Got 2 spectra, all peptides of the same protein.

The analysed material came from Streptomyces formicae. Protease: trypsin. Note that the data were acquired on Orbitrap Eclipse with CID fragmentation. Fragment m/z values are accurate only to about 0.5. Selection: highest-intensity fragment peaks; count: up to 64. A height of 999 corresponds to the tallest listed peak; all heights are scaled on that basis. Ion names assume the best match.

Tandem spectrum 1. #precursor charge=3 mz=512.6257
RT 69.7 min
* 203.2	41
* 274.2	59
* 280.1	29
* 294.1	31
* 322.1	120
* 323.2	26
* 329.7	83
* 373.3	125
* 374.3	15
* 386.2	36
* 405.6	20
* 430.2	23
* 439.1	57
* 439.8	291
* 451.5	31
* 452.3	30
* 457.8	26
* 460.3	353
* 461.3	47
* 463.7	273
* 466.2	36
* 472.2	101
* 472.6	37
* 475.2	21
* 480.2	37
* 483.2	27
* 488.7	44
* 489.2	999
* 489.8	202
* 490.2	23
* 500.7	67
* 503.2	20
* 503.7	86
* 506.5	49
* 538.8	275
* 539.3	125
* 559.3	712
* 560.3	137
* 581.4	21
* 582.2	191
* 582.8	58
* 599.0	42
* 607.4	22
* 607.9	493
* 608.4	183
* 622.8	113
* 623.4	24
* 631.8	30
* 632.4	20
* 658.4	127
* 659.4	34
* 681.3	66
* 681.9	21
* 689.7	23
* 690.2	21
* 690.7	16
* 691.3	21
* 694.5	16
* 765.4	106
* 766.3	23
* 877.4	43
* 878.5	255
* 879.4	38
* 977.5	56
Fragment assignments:
mz,ion
274.2,y2
280.1,y5²⁺
329.7,y6²⁺
373.3,y3
374.3,y3 iso1
386.2,y7²⁺
439.8,b5²⁺
460.3,y4
461.3,y4 iso1
489.2,b6²⁺
538.8,b7²⁺
559.3,y5
560.3,y5 iso1
582.2,b8²⁺
622.8,b9-H2O²⁺
631.8,b9²⁺
658.4,y6
659.4,y6 iso1
765.4,b4
766.3,b4 iso1
878.5,b5
879.4,b5 iso1
977.5,b6
Peptide: [+304.2071]-ETDDLVVSVVR (confident)

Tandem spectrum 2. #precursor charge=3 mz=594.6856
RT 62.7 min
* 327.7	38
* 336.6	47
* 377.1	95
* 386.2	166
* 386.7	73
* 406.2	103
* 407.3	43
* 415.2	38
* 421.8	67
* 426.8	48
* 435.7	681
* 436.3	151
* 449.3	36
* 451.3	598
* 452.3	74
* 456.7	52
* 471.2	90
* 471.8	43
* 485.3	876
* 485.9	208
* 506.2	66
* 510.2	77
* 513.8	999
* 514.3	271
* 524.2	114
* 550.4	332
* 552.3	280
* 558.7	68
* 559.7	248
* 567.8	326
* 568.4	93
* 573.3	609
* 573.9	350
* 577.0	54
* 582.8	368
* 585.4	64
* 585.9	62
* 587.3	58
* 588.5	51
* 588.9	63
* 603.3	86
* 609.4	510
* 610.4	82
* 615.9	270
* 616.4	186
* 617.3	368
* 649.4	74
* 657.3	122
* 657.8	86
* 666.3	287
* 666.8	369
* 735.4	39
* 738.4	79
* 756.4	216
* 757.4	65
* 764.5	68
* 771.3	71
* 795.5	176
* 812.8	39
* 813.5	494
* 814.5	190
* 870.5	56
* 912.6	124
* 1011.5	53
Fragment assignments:
mz,ion
336.6,b3²⁺
386.2,b4²⁺
406.2,a1
426.8,b5-H2O²⁺
435.7,b5²⁺
451.3,y1
452.3,y1 iso1
485.3,b6²⁺
506.2,y7²⁺
513.8,b7²⁺
552.3,y2
587.3,b8²⁺
609.4,y3
610.4,y3 iso1
615.9,b9²⁺
657.3,b10-H2O²⁺
666.8,b10²⁺
738.4,y4-H2O
756.4,y4
757.4,y4 iso1
771.3,b4
813.5,y5
814.5,y5 iso1
870.5,b5
912.6,y6
1011.5,y7
Peptide: [+304.2071]-EHTVVVGFGTK[+304.2071] (confident)

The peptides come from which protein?
Potassium channel protein (KY5_4125, A0A291QCF0).

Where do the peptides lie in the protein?
EHTVVVGFGTK (143-153), ETDDLVVSVVR (312-322).

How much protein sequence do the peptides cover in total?
In residues: 22 of 365, or 6%.